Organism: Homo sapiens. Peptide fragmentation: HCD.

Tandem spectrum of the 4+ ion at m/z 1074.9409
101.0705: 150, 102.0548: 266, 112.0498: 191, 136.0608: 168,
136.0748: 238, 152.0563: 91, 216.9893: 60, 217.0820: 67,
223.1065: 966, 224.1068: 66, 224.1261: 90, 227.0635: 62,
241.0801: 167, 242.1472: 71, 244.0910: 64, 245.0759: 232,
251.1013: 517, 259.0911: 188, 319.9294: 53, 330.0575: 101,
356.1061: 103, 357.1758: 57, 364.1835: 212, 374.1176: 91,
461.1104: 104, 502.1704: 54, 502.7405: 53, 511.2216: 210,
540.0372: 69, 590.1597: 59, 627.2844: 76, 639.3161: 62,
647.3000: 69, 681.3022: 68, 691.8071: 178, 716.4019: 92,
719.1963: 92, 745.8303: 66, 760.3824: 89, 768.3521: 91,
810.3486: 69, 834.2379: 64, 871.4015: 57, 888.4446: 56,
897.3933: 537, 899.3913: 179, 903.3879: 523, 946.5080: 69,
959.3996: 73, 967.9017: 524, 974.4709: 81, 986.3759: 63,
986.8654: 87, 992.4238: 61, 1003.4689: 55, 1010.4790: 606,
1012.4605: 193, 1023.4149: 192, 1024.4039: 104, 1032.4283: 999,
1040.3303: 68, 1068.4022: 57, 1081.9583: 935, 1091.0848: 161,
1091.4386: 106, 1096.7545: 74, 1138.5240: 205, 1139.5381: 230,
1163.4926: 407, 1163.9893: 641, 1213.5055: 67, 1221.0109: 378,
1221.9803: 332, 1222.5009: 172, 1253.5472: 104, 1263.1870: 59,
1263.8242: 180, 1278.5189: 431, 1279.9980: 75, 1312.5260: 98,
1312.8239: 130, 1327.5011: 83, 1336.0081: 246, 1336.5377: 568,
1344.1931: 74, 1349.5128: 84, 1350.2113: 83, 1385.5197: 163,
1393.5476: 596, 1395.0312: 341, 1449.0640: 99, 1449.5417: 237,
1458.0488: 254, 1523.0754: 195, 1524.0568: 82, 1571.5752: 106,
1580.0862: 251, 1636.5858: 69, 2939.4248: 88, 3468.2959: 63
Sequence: SYLM(+15.99)KEEIQDEEDDDDYVEEGEEEEEEEEGGLRGEK
Posterior probability: 0.99
Modified residues: oxidation on M4
Chemical formula: C175H262N42O82S
Precursor mass error: +0.0 ppm
Matched intensity: 71%
Backbone bonds with an ion: 24 of 35
From protein: Acidic leucine-rich nuclear phosphoprotein 32 family member E (ANP32E, Q9BTT0)
Residues: 219-254
Species: Homo sapiens
Fragment matches:
- y18^2, 1032.4283
- a2, 223.1065
- y19^2, 1081.9583
- y20^2 isotope, 1163.9893
- b8, 1010.4790
- y24^2, 1393.5476
- b7, 897.3933
- y17^2, 967.9017
- y16^2, 903.3879
- b2, 251.1013
- y22^2, 1278.5189
- y20^2, 1163.4926
- y21^2, 1221.0109
- b23-H2O^2, 1395.0312
- immonium E, 102.0548
- y25^2, 1458.0488
- y27^2, 1580.0862
- y23^2, 1336.0081
- immonium Y, 136.0748
- y25-NH3^2, 1449.5417
- internal-DE, 245.0759
- b3, 364.1835
- b4, 511.2216
- b9, 1138.5240
- y18-H2O^2, 1023.4149
- internal-EE, 259.0911
- b11^2, 691.8071
- internal-EE-H2O, 241.0801
- immonium Q, 101.0705
- y27-NH3^2, 1571.5752
- internal-DDDD, 461.1104
- b10, 1253.5472
- internal-DEE-H2O, 356.1061
- y25-H2O^2, 1449.0640
- y7, 716.4019
- b6, 768.3521
- internal-DEE, 374.1176
- y23-NH3^2, 1327.5011
- b25-H2O^2, 1524.0568
- y9, 974.4709
- b10^2, 627.2844
- y17-NH3^2, 959.3996
- internal-IQ, 242.1472
- y14^2, 810.3486
- y12^2, 681.3022
- internal-DE-CO, 217.0820
- y13^2, 745.8303
- internal-QD, 244.0910
- b16^2, 986.3759
- b5, 639.3161
- internal-DE-H2O, 227.0635
- internal-IQD, 357.1758